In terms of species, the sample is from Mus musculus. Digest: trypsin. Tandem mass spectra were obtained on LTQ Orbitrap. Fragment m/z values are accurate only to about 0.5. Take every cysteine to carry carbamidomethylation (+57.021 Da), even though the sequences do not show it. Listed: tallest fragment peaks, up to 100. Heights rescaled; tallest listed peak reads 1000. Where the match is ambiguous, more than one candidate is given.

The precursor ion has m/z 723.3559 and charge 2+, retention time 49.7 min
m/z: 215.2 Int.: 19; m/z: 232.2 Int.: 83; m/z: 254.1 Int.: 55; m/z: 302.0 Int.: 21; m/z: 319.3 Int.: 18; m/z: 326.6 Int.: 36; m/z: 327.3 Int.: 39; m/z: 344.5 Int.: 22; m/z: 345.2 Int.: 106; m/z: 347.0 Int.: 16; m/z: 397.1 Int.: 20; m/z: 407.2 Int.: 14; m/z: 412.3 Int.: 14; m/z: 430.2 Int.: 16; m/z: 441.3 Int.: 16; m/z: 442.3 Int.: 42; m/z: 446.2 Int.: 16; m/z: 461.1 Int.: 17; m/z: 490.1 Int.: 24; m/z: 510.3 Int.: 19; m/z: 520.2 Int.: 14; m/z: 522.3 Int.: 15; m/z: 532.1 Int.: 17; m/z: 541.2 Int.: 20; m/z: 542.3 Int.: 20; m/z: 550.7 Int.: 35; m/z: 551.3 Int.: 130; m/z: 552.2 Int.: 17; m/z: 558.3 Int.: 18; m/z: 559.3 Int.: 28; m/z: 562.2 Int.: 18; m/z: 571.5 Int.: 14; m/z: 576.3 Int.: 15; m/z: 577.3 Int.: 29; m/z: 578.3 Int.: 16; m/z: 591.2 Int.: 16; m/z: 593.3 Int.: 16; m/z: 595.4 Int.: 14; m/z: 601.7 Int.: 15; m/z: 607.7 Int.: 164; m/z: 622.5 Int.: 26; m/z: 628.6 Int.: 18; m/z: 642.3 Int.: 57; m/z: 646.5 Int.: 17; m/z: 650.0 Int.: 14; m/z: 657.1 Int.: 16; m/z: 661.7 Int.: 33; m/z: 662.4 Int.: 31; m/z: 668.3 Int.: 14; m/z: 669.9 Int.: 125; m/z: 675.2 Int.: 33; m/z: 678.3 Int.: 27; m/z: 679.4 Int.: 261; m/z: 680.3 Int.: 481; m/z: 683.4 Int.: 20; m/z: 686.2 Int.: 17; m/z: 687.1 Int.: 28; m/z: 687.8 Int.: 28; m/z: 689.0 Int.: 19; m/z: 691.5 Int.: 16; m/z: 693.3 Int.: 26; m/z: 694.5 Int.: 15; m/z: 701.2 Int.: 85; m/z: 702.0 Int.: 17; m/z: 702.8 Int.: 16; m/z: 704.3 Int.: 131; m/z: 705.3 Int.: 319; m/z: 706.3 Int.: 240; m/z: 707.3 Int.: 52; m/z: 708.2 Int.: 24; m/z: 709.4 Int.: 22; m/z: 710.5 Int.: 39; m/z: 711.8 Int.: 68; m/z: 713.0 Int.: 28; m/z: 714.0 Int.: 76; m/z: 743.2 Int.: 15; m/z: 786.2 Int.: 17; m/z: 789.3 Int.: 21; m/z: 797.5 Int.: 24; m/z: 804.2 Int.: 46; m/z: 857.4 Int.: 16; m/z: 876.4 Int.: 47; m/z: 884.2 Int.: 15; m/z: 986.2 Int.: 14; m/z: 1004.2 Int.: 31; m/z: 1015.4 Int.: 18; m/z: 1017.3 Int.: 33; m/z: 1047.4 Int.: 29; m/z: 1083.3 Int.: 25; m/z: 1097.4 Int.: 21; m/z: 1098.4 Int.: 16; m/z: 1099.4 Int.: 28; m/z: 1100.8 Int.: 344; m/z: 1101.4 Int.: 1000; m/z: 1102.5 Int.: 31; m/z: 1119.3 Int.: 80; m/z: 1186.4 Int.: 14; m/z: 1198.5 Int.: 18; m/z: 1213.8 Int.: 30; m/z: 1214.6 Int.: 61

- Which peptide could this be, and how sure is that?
  ACIPQSFTVDSSK(+6) 0.99

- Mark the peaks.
  b2 232.2; b3 345.2; y10 2+ 551.3; y11 2+ 607.7; y6 642.3; y12 2+ 687.8; y7 789.3; b7 804.2; y8 876.4; y10 1101.4; b10 1119.3; y11 1214.6

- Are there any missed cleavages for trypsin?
  Missed sites: 0.

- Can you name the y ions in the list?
  y6, y7, y8, y10, y11 and y12.

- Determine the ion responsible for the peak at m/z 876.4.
  The signal at m/z 876.4 corresponds to y8, namely the last 8 residues (SFTVDSSK), charge 1+.

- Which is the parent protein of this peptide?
  Filamin-B (Flnb, Q80X90), residues 1437 to 1449.